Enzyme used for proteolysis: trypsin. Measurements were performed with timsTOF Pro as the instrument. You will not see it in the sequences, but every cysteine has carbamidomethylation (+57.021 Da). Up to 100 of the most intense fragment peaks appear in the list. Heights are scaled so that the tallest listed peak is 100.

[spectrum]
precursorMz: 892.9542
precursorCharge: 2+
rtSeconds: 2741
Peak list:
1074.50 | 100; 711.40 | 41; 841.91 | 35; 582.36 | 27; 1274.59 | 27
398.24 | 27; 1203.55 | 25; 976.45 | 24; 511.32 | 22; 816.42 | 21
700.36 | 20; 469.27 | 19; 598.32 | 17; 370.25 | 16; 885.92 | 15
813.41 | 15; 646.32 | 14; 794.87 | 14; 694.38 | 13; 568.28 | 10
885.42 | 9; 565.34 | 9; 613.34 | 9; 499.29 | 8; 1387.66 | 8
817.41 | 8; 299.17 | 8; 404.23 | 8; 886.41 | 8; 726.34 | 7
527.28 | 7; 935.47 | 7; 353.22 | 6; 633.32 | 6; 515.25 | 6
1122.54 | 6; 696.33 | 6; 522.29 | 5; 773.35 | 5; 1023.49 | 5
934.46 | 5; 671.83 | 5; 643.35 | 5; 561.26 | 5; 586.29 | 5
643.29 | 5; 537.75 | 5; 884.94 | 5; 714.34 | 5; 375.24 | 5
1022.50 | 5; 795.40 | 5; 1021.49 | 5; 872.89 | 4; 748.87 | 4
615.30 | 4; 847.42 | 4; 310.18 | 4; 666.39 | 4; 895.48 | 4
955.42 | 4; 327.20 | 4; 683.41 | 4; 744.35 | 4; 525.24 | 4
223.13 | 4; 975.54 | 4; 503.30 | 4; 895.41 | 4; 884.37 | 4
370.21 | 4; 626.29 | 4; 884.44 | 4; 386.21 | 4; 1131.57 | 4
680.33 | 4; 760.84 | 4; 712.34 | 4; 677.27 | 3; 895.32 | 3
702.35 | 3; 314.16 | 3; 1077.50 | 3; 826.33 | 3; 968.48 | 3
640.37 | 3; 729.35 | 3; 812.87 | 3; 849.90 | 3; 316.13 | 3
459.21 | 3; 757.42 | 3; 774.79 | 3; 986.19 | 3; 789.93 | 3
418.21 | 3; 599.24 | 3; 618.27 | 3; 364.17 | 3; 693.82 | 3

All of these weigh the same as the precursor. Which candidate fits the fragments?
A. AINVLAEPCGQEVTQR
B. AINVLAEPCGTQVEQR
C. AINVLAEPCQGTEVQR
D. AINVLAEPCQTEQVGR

A.

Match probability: 99%
Interpreted peaks: 299.17 -> b_3, 327.20 -> int INV, 370.25 -> a_4, 386.21 -> y_3-H2O, 398.24 -> b_4, 404.23 -> y_3, 503.30 -> y_4, 511.32 -> b_5, 537.75 -> y_9^2, 565.34 -> b_6-NH3, 582.36 -> b_6, 683.41 -> a_7, 694.38 -> b_7-NH3, 711.40 -> b_7, 817.41 -> y_7, 884.44 -> prec-NH3^2, 884.94 -> prec-NH3^2 isotope, 968.48 -> b_9, 1074.50 -> y_9, 1203.55 -> y_10, 1274.59 -> y_11, 1387.66 -> y_12